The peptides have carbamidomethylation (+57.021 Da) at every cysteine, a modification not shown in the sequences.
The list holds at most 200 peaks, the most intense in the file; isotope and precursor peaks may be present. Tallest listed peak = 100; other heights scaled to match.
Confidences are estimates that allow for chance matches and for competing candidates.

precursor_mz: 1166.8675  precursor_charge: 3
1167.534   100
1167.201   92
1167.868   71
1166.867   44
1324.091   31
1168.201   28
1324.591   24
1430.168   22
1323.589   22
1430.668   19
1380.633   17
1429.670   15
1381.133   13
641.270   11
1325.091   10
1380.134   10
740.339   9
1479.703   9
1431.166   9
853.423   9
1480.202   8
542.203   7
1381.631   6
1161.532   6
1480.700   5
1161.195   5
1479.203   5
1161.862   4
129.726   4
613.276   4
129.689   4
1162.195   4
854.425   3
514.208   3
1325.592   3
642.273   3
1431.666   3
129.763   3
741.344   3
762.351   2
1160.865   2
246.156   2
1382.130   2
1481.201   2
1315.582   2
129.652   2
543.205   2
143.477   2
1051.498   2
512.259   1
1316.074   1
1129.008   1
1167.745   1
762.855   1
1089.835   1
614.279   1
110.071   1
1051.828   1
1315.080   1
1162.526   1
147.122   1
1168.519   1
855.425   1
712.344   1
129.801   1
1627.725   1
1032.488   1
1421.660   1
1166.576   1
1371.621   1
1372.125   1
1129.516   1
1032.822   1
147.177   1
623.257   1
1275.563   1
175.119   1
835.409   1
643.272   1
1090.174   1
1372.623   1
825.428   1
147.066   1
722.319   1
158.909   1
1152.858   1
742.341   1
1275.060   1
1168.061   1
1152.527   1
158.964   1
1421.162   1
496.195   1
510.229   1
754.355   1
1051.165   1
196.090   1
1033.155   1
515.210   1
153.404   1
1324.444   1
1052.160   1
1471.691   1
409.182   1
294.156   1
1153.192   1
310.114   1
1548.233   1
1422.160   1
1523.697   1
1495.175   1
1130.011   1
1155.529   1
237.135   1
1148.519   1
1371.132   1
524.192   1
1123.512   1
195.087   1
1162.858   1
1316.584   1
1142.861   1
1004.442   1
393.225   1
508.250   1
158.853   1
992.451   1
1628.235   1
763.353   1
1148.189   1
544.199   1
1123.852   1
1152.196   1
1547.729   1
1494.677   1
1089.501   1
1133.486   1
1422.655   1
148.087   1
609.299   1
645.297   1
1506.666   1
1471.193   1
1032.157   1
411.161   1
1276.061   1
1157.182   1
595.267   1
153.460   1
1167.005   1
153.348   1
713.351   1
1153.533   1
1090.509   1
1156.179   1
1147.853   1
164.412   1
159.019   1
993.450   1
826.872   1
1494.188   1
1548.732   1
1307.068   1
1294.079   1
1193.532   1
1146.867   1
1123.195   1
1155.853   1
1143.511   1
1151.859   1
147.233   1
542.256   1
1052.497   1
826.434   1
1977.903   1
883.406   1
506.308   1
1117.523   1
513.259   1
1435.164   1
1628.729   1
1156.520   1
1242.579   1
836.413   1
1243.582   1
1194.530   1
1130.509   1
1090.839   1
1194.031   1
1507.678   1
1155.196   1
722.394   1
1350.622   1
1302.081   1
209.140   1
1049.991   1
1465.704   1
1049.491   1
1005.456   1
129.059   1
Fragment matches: 175.119 (y1 +R), 246.156 (y2 +A), 512.259 (y4 +HE), 1004.442 (y8), 1133.486 (y9 +E), 645.297 (y10++ +R), 1523.697 (y12 +PH), 762.351 (y12++), 826.872 (y13++ +E), 992.451 (y16++ +SMI), 1129.008 (y18++ +CI), 1193.532 (y19++ +E), 1275.060 (y20++ +Y), 1323.589 (y21++ +P), 1380.134 (y22++ +L), 1479.203 (y24++ +VV), 1547.729 (y25++ +H), 1051.165 (y26+++ +G), 1089.501 (y27+++ +D), 542.203 (b5), 641.270 (b6 +V), 740.339 (b7 +V), 853.423 (b8 +L), 1242.579 (b11 +PYE), 1506.666 (y12-NH3), 1315.080 (y21-NH3++), 1371.132 (y22-H2O++), 524.192 (b5-H2O), 623.257 (b6-H2O), 835.409 (b8-H2O), 514.208 (a5), 613.276 (a6), 712.344 (a7), 825.428 (a8), 1160.865 (parent-H2O+++), 1166.867 (parent+++), 195.087 (internal GH), 209.140 (internal HV-CO), 237.135 (internal HV), 294.156 (internal GHV), 310.114 (internal DGH), 393.225 (internal GHVV), 409.182 (internal DGHV), 411.161 (internal TDGH), 110.071 (Imm-H), 513.259 (y4 iso1), 515.210 (a5 iso1), 543.205 (b5 iso1), 614.279 (a6 iso1), 642.273 (b6 iso1), 643.272 (b6 iso2), 713.351 (a7 iso1), 741.344 (b7 iso1), 742.341 (b7 iso2), 762.855 (y12++ iso1), 763.353 (y12++ iso2), 826.434 (a8 iso1), 836.413 (b8-H2O iso1), 854.425 (b8 iso1), 855.425 (b8 iso2), 1051.498 (y26+++ iso1), 1051.828 (y26+++ iso2), 1052.160 (y26+++ iso3), 1089.835 (y27+++ iso1), 1090.174 (y27+++ iso2), 1090.509 (y27+++ iso3), 1129.516 (y18++ iso1), 1130.011 (y18++ iso2), 1130.509 (y18++ iso3), 1161.195 (parent-H2O+++ iso1), 1161.532 (parent-H2O+++ iso2), 1161.862 (parent-H2O+++ iso3), 1167.201 (parent+++ iso1), 1167.534 (parent+++ iso2), 1167.868 (parent+++ iso3), 1194.031 (y19++ iso1), 1194.530 (y19++ iso2), 1243.582 (b11 iso1), 1275.563 (y20++ iso1), 1276.061 (y20++ iso2), 1315.582 (y21-NH3++ iso1), 1316.074 (y21-NH3++ iso2), 1316.584 (y21-NH3++ iso3), 1324.091 (y21++ iso1), 1324.591 (y21++ iso2), 1325.091 (y21++ iso3), 1380.633 (y22++ iso1), 1381.133 (y22++ iso2), 1381.631 (y22++ iso3), 1479.703 (y24++ iso1), 1480.202 (y24++ iso2), 1480.700 (y24++ iso3), 1507.678 (y12-NH3 iso1), 1548.233 (y25++ iso1), 1548.732 (y25++ iso2)
Top candidate: MTDGHVVLPYECISMIEPHREAYEEHEAR
Conf.: 99%
Modifications: only the fixed ones
Chemical formula: C150H228N42O49S3
Mass error: +0.1 ppm
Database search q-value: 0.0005
Source protein: Chromosome condensation protein dpy-27 (dpy-27, P48996)
Taxon: Caenorhabditis elegans
Precursor neutral mass: 3497.581 Da
Order not shown by the fragments: M1-T2, C12-I13, S14-I16, P18-H19, A22-E25, H26-E27

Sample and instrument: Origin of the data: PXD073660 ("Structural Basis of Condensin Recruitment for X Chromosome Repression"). The sample derives from Caenorhabditis elegans. Sample details: treatment: BS3 cross-linking; dose: 0.5 mM BS3; extract: in-gel trypsin digest of cross-linked bands. The peptides result from digestion with trypsin. Acquisition was done on Orbitrap Ascend.